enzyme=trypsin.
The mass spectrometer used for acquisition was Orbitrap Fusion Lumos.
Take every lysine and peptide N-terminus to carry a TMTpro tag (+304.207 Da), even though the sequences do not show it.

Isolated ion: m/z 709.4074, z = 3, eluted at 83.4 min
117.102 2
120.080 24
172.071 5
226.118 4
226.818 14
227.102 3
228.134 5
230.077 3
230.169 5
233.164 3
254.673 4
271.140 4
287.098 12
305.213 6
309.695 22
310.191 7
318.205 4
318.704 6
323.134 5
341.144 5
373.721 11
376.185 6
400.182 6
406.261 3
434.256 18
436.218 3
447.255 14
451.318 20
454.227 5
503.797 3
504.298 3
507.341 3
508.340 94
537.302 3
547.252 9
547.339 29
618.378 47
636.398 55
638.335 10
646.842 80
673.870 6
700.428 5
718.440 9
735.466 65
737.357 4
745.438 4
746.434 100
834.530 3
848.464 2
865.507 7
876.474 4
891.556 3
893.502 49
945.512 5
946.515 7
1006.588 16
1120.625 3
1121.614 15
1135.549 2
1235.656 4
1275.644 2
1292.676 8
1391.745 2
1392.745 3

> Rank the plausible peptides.
ELAQFLDNGVVQGK
Match probability: 99%

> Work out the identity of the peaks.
{"451.318": "y_1", "508.340": "y_2", "254.673": "y_2++", "636.398": "y_3", "318.704": "y_3++", "735.466": "y_4", "834.530": "y_5", "891.556": "y_6", "1120.625": "y_8", "434.256": "b_1", "547.339": "b_2", "618.378": "b_3", "746.434": "b_4", "893.502": "b_5", "1006.588": "b_6", "1121.614": "b_7", "1235.656": "b_8", "1292.676": "b_9", "1391.745": "b_10", "310.191": "y_3-NH3++", "718.440": "y_4-NH3", "876.474": "b_5-NH3", "1275.644": "b_9-NH3", "406.261": "a_1", "865.507": "a_5", "172.071": "int(NG)", "228.134": "int(VQ)", "230.077": "int(DN)", "271.140": "int(NGV)", "287.098": "int(DNG)", "376.185": "int(FLD)", "400.182": "int(LDNG)", "120.080": "imm. F", "305.213": "cleaved tag", "1392.745": "b_10 M+1"}